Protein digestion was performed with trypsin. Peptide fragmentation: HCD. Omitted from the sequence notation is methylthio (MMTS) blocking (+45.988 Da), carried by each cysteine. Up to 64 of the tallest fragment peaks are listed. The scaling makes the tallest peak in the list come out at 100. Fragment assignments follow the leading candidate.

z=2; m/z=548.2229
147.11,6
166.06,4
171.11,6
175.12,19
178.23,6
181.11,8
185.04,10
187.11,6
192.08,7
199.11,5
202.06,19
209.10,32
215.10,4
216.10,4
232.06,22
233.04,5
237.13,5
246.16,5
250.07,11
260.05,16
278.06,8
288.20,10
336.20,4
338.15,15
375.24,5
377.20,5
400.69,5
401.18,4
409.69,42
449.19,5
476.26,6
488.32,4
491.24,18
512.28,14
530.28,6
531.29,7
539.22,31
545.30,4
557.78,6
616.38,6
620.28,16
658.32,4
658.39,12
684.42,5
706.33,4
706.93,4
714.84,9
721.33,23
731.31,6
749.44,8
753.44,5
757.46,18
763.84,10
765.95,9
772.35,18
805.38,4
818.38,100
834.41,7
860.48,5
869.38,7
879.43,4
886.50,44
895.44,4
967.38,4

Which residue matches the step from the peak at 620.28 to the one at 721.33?
The spacing of 101.05 matches threonine (T), whose residue mass is 101.05.

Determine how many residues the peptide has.
It has 9 residues.

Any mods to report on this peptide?
None.

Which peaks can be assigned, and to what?
175.12 y1, 246.16 y2, 377.20 y3, 491.24 y4, 620.28 y5, 721.33 y6, 818.38 y7, 409.69 y7(2+), 967.38 y8, 278.06 b2, 400.69 y7-H2O(2+), 401.18 y7-NH3(2+), 260.05 b2-H2O, 250.07 a2, 539.22 parent-H2O(2+), 171.11 internal-PT-CO, 199.11 internal-PT

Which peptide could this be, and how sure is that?
QCPTENMAR
P(correct): 99%
Other possibilities: none found

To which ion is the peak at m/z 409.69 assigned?
m/z 409.69 represents y7(2+), namely the last 7 residues (PTENMAR), charge 2+.

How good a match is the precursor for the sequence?
Referenced to the computed m/z of 548.2226, the error is +0.5 ppm.

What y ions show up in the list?
y1, y2, y3, y4, y5, y6, y7 and y8.